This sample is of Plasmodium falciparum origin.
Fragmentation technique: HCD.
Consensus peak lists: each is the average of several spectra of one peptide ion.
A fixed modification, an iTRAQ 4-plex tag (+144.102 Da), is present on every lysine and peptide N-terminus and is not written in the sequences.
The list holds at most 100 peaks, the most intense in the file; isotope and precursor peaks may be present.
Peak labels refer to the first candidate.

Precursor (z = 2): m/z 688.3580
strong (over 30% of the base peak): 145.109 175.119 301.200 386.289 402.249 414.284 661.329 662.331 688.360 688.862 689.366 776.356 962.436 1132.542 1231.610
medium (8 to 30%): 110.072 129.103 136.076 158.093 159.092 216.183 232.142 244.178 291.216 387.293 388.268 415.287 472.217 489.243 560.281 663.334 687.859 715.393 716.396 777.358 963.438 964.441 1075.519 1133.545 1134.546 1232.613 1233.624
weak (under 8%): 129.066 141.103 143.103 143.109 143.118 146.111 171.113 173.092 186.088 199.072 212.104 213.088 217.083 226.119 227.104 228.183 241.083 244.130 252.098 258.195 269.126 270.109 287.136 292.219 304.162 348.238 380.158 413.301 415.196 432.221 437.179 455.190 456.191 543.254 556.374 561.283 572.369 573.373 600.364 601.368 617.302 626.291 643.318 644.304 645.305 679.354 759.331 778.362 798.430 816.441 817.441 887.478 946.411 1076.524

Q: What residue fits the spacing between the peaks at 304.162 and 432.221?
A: The two peaks differ by 128.059; this matches glutamine (Q), residue mass 128.059.

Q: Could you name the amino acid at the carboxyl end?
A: Residue: arginine (R).

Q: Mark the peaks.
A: 688.360 -> precursor^2+; 661.329 -> y6; 145.109 -> intact tag; 386.289 -> a3; 1132.542 -> y10; 962.436 -> y8; 414.284 -> b3; 175.119 -> y1; 688.862 -> precursor^2+ iso1; 689.366 -> precursor^2+ iso2; 301.200 -> b2; 776.356 -> y7; 662.331 -> y6 iso1; 1133.545 -> y10 iso1; 963.438 -> y8 iso1; 216.183 -> a1; 715.393 -> b5; 244.178 -> b1; 560.281 -> y5; 387.293 -> a3 iso1; 777.358 -> y7 iso1; 489.243 -> y4; 415.287 -> b3 iso1; 663.334 -> y6 iso2; 1075.519 -> y9; 158.093 -> y1-NH3; 1134.546 -> y10 iso2; 159.092 -> imm. W; 964.441 -> y8 iso2; 716.396 -> b5 iso1; 472.217 -> y4-NH3; 287.136 -> y2-NH3; 600.364 -> b4; 644.304 -> y6-NH3; 679.354 -> precursor-H2O^2+; 572.369 -> a4; 816.441 -> b6; 186.088 -> int(GQ); 304.162 -> y2; 143.118 -> int(GI-CO); 798.430 -> b6-H2O; 759.331 -> y7-NH3; 1076.524 -> y9 iso1; 415.196 -> y3-NH3; 543.254 -> y5-NH3; 561.283 -> y5 iso1; 643.318 -> y6-H2O; 778.362 -> y7 iso2; 173.092 -> int(TA); 432.221 -> y3; 887.478 -> b7; 217.083 -> int(DT); 146.111 -> intact tag iso1; 601.368 -> b4 iso1; 199.072 -> int(DT-H2O); 645.305 -> y6-NH3 iso1; 129.066 -> int(AG); 817.441 -> b6 iso1; 573.373 -> a4 iso1; 171.113 -> int(GI)

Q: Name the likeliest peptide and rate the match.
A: VGIWDTAGQER
Reliability: 0.99

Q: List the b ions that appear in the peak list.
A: b1, b2, b3, b4, b5, b6 and b7.

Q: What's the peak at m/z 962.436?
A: The signal at m/z 962.436 corresponds to y8, namely the last 8 residues (WDTAGQER), charge 1+.